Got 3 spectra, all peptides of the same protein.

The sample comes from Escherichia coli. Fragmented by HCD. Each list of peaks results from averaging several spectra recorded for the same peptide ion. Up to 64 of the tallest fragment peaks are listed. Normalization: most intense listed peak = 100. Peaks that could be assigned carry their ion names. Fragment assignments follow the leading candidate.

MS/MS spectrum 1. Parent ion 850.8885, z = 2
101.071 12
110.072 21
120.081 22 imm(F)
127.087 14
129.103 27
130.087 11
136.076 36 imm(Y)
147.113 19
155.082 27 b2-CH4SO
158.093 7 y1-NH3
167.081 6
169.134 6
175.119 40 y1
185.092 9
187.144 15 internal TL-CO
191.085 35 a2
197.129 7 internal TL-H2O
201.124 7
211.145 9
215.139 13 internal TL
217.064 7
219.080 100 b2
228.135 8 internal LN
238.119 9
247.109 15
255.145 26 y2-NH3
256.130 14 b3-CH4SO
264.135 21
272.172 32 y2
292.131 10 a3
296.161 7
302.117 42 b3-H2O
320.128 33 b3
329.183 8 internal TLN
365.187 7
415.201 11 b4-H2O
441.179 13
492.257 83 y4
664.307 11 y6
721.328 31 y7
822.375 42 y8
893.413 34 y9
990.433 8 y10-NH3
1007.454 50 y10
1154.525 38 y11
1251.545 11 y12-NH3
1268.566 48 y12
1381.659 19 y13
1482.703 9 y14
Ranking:
* M[+15.9949]ATLNFNATGGDGYPR, probability 0.99

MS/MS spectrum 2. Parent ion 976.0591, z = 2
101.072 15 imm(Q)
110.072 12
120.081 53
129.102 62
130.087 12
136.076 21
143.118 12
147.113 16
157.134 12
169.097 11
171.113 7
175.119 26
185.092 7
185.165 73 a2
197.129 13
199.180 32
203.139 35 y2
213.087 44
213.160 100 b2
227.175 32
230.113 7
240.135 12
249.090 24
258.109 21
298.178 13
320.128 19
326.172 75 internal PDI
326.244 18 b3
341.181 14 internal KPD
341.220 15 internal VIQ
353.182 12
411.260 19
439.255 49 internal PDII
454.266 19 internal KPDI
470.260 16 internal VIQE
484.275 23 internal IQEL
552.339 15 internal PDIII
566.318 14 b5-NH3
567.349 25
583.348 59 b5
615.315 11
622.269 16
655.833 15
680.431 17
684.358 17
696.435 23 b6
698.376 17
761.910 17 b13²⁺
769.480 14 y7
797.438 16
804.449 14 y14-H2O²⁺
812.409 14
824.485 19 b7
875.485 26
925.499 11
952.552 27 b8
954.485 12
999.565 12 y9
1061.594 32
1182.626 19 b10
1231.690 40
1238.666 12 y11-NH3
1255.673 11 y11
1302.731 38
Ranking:
* LVIQELQQTEKPDIIIA, probability 0.99

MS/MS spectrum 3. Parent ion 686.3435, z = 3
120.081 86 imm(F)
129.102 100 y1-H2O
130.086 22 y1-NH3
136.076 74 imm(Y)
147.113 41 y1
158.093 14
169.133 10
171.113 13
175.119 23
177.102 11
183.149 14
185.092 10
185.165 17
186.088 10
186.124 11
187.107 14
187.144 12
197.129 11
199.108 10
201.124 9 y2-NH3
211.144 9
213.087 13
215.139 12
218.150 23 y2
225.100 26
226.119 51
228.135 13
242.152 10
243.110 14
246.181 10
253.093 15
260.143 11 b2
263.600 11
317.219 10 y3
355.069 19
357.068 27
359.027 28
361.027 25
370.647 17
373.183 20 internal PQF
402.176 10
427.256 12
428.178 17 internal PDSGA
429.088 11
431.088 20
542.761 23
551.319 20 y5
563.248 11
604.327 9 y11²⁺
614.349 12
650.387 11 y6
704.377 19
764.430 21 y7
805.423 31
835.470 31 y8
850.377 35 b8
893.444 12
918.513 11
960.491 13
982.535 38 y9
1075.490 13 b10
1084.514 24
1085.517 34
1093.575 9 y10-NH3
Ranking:
* MKPDSGAYPQFANVSFVAK, probability 0.99

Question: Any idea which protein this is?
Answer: Protein UshA (ushA, P07024).

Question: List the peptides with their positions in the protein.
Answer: LVIQELQQTEKPDIIIA (198-214), MKPDSGAYPQFANVSFVAK (453-471), MATLNFNATGGDGYPR (493-508).

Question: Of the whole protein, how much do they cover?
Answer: The coverage comes to 52 of 550 residues, or 9%.